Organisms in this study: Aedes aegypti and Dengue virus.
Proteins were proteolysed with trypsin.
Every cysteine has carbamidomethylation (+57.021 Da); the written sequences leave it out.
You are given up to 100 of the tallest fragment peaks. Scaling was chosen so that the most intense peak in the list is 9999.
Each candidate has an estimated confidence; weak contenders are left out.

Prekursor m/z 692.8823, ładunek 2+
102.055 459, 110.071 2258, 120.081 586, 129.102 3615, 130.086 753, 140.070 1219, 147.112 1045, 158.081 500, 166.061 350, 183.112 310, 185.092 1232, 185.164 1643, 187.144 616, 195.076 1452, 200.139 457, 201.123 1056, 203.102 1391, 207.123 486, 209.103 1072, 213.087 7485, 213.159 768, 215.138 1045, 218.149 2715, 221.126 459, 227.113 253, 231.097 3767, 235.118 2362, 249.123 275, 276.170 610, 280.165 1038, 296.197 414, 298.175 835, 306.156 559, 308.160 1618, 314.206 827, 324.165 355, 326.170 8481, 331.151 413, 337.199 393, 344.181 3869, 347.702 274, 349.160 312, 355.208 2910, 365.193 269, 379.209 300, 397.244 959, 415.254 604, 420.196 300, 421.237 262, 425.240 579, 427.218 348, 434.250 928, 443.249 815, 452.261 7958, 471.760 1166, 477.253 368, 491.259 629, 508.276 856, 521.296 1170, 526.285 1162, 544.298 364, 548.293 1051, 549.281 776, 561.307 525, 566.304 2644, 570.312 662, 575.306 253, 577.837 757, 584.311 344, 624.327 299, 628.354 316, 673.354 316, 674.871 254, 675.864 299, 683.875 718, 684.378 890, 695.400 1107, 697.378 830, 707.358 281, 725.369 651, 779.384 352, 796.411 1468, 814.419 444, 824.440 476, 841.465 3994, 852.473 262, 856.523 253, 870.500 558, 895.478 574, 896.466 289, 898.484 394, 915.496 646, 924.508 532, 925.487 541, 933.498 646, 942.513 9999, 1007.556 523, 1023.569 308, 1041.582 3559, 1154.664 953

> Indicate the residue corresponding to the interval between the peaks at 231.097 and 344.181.
Observed 113.084, residue mass 113.084, matched to leucine or isoleucine (L/I).

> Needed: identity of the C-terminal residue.
K = lysine.

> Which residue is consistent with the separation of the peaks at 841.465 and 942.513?
The peaks are 101.048 apart, matching threonine (T) with residue mass 101.048.

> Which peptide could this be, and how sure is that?
ETLVTFKNPHAK (99%)

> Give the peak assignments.
942.513 is y8; 326.170 is b3-18; 452.261 is y4; 213.087 is b2-18; 841.465 is y7; 344.181 is b3; 231.097 is b2; 129.102 is y1-18; 1041.582 is y9; 355.208 is y3; 218.149 is y2; 566.304 is y5; 235.118 is internal PH; 110.071 is imm(H); 185.164 is internal LV-28; 203.102 is a2; 521.296 is y9(2+); 471.760 is y8(2+); 526.285 is b5-18; 209.103 is internal HA; 201.123 is y2-17; 147.112 is y1; 215.138 is internal TL; 1154.664 is y10; 434.250 is y4-18; 684.378 is prec-18(2+)+i; 314.206 is internal TLV; 443.249 is b4; 549.281 is y5-17; 213.159 is internal LV; 577.837 is y10(2+); 130.086 is y1-17; 683.875 is prec-18(2+); 915.496 is b8-18; 933.498 is b8; 491.259 is internal TFKN; 187.144 is internal TL-28; 276.170 is internal FK; 415.254 is a4; 120.081 is imm(F); 425.240 is b4-18; 306.156 is internal PHA; 925.487 is y8-17; 924.508 is y8-18; 207.123 is internal PH-28; 824.440 is y7-17; 102.055 is a1; 221.126 is internal TF-28; 200.139 is y2-18; 296.197 is internal TLV-18; 337.199 is y3-18; 477.253 is internal KNPH; 544.298 is b5; 584.311 is b10(2+); 673.354 is b6-18; 628.354 is y11(2+); 349.160 is internal NPH; 1023.569 is y9-18; 420.196 is internal NPHA; 249.123 is internal TF; 347.702 is y6(2+); 421.237 is y7(2+); 575.306 is b10-18(2+)

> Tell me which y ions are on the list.
y1, y2, y3, y4, y5, y6, y7, y8, y9, y10 and y11.

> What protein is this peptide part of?
Genome polyprotein (A0A1S6Q9R3, Dengue virus), residues 515 to 526; the same sequence is also encoded elsewhere (other genes: 399).

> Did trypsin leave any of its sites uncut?
Total missed: 1 (after K7).